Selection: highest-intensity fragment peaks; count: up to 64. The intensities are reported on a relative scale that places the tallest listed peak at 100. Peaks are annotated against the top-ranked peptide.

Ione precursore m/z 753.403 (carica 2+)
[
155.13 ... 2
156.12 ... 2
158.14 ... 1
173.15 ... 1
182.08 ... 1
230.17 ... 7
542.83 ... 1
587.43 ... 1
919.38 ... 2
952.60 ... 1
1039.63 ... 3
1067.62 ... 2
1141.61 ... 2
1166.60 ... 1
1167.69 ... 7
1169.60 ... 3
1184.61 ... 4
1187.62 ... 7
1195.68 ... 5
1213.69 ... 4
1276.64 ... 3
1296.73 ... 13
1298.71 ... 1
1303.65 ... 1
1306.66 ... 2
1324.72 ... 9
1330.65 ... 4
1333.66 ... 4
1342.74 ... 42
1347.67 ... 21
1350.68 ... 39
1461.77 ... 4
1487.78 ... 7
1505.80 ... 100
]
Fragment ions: -
Leading candidate: unassigned
Measured neutral mass: 1504.791 Da

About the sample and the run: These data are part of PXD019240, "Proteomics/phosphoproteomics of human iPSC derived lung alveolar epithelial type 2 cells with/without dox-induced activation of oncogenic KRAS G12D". Species sampled: Homo sapiens. Sample conditions: strain: iPSC line with NKX2-1 GFP and SFTPC tdTomato reporters; material: iPSC-derived alveolar epithelial type 2 cells; genotype: doxycycline-inducible KRAS G12D in AAVS1; extract: whole proteome; tmt mix: doxycycline vs vehicle. Cleaved with trypsin. For these measurements the instrument was Q Exactive HF-X. The peak lists were processed by MaxQuant, which moves fragments of known charge to their 1+ m/z.